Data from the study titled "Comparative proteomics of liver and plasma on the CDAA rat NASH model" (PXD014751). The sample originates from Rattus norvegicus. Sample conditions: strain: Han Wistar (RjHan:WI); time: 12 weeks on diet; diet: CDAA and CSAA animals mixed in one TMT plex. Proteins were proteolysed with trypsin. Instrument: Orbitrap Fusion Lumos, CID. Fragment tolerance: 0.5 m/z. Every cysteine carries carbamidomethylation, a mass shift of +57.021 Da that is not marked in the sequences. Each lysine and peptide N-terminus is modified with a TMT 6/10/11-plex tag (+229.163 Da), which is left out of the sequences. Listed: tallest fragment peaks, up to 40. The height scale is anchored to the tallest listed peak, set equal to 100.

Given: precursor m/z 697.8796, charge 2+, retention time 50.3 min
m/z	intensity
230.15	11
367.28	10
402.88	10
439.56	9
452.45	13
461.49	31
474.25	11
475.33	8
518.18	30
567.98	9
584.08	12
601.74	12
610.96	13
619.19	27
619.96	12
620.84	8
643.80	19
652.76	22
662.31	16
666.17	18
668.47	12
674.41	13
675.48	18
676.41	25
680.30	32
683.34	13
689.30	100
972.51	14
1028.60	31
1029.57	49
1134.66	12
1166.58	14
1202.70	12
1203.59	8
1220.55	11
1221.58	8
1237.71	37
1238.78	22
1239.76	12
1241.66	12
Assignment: HGCHTVIVSR
Confidence: 0.95
Modified residues: only the fixed ones
Chemical formula: C56[13C]4H100N19[15N]O16S
Precursor mass error: -0.4 ppm
Share of listed intensity explained: 34%
Residues whose order the peaks leave open: G2-C3, T5-V6, I7-S9
Fragment assignments:
b1 367.28
b6++ 461.49
y4 474.25
b3 584.08
b9++ 610.96
y6 674.41
parent-H2O++ 689.30
y9 1028.60
b9-H2O 1202.70
b9-H2O 13C 1203.59
b9 1220.55
b9 13C 1221.58